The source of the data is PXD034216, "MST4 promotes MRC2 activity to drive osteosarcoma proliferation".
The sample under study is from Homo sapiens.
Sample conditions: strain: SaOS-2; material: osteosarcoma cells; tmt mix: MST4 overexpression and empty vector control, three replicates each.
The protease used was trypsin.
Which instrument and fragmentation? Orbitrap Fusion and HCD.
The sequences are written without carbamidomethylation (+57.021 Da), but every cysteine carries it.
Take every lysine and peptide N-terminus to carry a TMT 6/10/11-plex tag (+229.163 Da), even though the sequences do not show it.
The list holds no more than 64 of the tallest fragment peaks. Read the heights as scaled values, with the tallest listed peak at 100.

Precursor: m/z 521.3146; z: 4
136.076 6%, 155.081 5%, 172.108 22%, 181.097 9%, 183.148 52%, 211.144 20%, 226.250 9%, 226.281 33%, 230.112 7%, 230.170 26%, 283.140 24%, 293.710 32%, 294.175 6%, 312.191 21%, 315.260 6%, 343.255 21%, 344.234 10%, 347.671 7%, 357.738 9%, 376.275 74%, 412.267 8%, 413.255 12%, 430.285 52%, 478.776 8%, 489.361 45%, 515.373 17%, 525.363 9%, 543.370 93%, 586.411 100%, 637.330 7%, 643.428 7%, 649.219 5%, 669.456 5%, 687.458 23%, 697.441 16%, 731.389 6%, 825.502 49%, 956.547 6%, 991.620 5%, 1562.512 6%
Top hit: ISLPGQMAGTPITPLK
Estimated probability: 99%
Modifications: only the fixed ones | Explained intensity: 81% | Bonds covered: 10 of 15 | Neutral mass: 2081.229 Da
Fragment ions: 376.275 [y1]; 489.361 [y2]; 586.411 [y3]; 293.710 [y3²⁺]; 687.458 [y4]; 344.234 [y4²⁺]; 343.255 [b1]; 430.285 [b2]; 543.370 [b3]; 697.441 [b5]; 825.502 [b6]; 956.547 [b7]; 669.456 [y4-H2O]; 525.363 [b3-H2O]; 315.260 [a1]; 515.373 [a3]; 155.081 [internal PG]; 183.148 [internal LP-CO]; 211.144 [internal LP]; 230.112 [internal AGT]; 283.140 [internal PGQ]; 312.191 [internal TPI]; 230.170 [cleaved tag]